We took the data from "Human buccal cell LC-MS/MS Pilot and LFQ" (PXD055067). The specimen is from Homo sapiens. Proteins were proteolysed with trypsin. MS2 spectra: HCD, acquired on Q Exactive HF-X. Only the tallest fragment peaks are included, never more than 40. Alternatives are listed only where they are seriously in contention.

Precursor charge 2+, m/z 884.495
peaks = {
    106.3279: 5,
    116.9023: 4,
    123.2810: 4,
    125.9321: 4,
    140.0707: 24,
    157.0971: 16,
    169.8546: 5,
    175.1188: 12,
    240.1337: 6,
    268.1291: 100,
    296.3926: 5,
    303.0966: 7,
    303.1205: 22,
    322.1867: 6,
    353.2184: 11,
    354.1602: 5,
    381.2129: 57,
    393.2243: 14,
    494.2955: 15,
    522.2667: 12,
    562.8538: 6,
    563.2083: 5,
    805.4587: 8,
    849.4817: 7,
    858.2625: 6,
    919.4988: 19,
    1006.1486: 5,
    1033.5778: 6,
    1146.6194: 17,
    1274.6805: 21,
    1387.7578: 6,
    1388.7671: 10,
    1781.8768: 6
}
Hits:
- (ac)-PQLLQNINGIIEAFR, 99%
Modifications: acetylation on the N-terminus
Chemical formula: C80H130N22O23
Calculated monoisotopic mass: 1766.9679 Da
Share of listed intensity explained: 76%
Bonds covered: 11 of 14
From protein: Cornulin (CRNN, Q9UBG3)
Species: Homo sapiens
Observed mass: 1766.975 Da
Residues whose order the peaks leave open: N6-I7, G9-I11
Peak labels:
  140.07 b1
  175.12 y1
  240.13 a2
  268.13 b2
  322.19 y2
  353.22 a3
  381.21 b3
  393.22 y3
  494.30 b4
  522.27 y4
  805.46 y7
  849.48 b7
  919.50 y8
  1146.62 y10
  1274.68 y11
  1387.76 y12
  1388.77 y12+i